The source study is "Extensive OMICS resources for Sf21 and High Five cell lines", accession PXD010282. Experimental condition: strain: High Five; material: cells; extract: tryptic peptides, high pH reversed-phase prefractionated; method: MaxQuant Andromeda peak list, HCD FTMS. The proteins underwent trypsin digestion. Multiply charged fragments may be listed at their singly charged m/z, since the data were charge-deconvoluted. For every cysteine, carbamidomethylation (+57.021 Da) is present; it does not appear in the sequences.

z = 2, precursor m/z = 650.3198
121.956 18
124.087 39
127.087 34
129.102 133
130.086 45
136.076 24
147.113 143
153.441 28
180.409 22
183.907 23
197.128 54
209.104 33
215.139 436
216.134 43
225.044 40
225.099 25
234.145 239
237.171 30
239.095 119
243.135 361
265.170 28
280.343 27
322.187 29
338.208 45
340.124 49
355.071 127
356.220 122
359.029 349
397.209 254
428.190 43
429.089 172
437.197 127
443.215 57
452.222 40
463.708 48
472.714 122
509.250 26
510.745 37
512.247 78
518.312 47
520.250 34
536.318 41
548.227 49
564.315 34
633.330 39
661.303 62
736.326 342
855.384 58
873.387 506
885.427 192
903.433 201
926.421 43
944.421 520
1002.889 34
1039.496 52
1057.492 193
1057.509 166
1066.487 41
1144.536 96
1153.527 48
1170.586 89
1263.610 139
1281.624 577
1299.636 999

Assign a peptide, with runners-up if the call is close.
* ELLAHSHDYSK	0.99

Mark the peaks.
129.10 y1-H2O | 130.09 y1-NH3 | 136.08 immonium Y | 147.11 y1 | 209.10 int AH | 215.14 a2 | 216.13 y2-H2O | 225.10 int HS | 234.15 y2 | 243.14 b2 | 322.19 int LAH | 338.21 b3-H2O | 340.12 int SHD | 356.22 b3 | 397.21 y3 | 428.19 y7-H2O 2+ | 437.20 y7 2+ | 443.22 b8-H2O 2+ | 452.22 b8 2+ | 463.71 y8-H2O 2+ | 472.71 y8 2+ | 520.25 y9-H2O 2+ | 536.32 a5 | 564.32 b5 | 633.33 b6-H2O | 736.33 y6 | 855.38 y7-H2O | 873.39 y7 | 885.43 b8-H2O | 903.43 b8 | 926.42 y8-H2O | 944.42 y8 | 1039.50 y9-H2O | 1057.51 y9 | 1066.49 b9 | 1153.53 b10 | 1170.59 y10 | 1299.64 precursor

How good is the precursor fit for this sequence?
By calculation the m/z is 650.3200, which means an error of -0.4 ppm.

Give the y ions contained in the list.
y1, y2, y3, y6, y7, y8, y9 and y10.